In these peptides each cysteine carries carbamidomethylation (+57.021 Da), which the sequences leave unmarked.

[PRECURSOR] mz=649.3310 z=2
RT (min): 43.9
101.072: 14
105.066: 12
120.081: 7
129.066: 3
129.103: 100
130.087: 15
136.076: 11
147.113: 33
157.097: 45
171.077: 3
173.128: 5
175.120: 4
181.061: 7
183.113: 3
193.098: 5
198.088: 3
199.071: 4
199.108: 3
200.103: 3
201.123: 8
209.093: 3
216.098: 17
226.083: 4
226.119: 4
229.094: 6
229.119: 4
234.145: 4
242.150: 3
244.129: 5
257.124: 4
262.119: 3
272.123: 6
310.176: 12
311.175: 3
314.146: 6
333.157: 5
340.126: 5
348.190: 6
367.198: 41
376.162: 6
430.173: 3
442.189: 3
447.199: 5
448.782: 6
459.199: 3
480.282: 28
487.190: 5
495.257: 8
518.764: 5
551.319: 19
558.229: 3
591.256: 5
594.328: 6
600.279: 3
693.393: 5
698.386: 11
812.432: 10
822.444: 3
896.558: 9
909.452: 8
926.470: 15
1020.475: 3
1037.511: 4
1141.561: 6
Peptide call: [Carbamyl]-LSQNNFALGYK
Estimated confidence: firm
Modified residues: carbamylation on the N-terminus; Molecular formula: C58H88N16O18; Calculated mass: 1296.6463 Da; Matched intensity: 72%; Cleavages seen: 10 of 10; Organism: Homo sapiens
What each peak is:
101.072: 14 (immonium Q)
105.066: 12 (none)
120.081: 7 (immonium F)
129.066: 3 (none)
129.103: 100 (a1)
130.087: 15 (y1-NH3)
136.076: 11 (immonium Y)
147.113: 33 (y1)
157.097: 45 (b1)
171.077: 3 (none)
173.128: 5 (none)
175.120: 4 (none)
181.061: 7 (none)
183.113: 3 (none)
193.098: 5 (none)
198.088: 3 (internal SQ-H2O)
199.071: 4 (none)
199.108: 3 (none)
200.103: 3 (none)
201.123: 8 (none)
209.093: 3 (none)
216.098: 17 (internal SQ)
226.083: 4 (none)
226.119: 4 (b2-H2O)
229.094: 6 (internal NN)
229.119: 4 (none)
234.145: 4 (none)
242.150: 3 (internal ALG)
244.129: 5 (b2)
257.124: 4 (none)
262.119: 3 (internal NF)
272.123: 6 (none)
310.176: 12 (y2)
311.175: 3 (none)
314.146: 6 (none)
333.157: 5 (internal NFA)
340.126: 5 (none)
348.190: 6 (none)
367.198: 41 (y3)
376.162: 6 (internal NNF)
430.173: 3 (none)
442.189: 3 (none)
447.199: 5 (internal NNFA)
448.782: 6 (none)
459.199: 3 (none)
480.282: 28 (y4)
487.190: 5 (none)
495.257: 8 (none)
518.764: 5 (none)
551.319: 19 (y5)
558.229: 3 (none)
591.256: 5 (none)
594.328: 6 (none)
600.279: 3 (b5)
693.393: 5 (none)
698.386: 11 (y6)
812.432: 10 (y7)
822.444: 3 (none)
896.558: 9 (none)
909.452: 8 (y8-NH3)
926.470: 15 (y8)
1020.475: 3 (none)
1037.511: 4 (y9-NH3)
1141.561: 6 (y10)

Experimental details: Sample origin: Homo sapiens. The sample: material: lung tissue; clinical group: lung squamous cell carcinoma tumor; method: label-free LC-MS/MS, Q Exactive, basic reversed-phase fractionation; fraction: bRPLC fraction 10. Cleaved with trypsin. Fragmentation method: HCD.